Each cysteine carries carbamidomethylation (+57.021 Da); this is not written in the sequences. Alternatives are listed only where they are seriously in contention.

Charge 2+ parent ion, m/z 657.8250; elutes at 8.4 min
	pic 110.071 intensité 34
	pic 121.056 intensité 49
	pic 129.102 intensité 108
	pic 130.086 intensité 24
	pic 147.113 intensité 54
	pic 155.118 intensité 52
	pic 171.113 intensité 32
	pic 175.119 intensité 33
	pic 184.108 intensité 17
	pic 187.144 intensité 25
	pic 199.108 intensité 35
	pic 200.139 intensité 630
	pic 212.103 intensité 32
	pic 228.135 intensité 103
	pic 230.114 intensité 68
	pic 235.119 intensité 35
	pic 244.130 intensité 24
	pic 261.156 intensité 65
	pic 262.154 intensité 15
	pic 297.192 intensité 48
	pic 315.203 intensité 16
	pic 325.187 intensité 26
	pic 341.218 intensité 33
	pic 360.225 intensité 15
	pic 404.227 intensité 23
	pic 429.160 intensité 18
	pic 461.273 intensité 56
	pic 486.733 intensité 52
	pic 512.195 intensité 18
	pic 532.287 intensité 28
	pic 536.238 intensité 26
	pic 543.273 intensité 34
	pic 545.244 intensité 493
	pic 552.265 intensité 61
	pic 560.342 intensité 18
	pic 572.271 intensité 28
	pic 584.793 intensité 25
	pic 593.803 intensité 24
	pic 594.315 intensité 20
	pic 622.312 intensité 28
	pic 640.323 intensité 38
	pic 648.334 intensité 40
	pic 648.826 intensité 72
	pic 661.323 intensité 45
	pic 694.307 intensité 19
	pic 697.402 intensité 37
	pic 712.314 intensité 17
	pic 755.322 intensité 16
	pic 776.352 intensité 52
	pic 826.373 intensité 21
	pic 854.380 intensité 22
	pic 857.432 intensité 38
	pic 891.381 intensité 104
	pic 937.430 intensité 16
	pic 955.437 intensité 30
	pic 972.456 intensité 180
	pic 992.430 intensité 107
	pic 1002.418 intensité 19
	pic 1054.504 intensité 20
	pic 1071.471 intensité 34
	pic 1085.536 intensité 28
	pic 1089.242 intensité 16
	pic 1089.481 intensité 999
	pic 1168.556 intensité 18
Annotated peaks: {"y8+": 972.456, "y1-H2O+": 129.102, "p-H2O++": 648.826, "b3+": 230.114, "y2+": 261.156, "y4+": 461.273, "y1+": 147.113, "y8++": 486.733, "y7+": 857.432, "y6+": 697.402, "imm H": 110.071, "y9++": 543.273, "b3-H2O+": 212.103, "b9+": 955.437, "y9+": 1085.536, "y11++": 622.312, "b4-H2O+": 325.187, "y10-H2O++": 584.793, "y1-NH3+": 130.086, "y10++": 593.803, "y2-NH3+": 244.130, "b8+": 854.380, "b10+": 1054.504, "b11+": 1168.556, "y5+": 560.342, "internal N[+0.9840]CHV": 512.195, "b9-H2O+": 937.430, "b7+": 755.322, "y3+": 360.225}
Leading candidate: AGTIN[+0.9840]CHVTVNK
Posterior probability: 99%
Calculated mass: 1313.6398 Da
Explained intensity: 26%

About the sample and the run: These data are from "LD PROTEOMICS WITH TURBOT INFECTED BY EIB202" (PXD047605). The sample comes from Scophthalmus maximus. Conditions of this sample: material: liver lipid droplets; time: 48 hours post-injection; treatment: PBS injection (control). The protease used was trypsin. Run on Q Exactive HF, fragmented with HCD.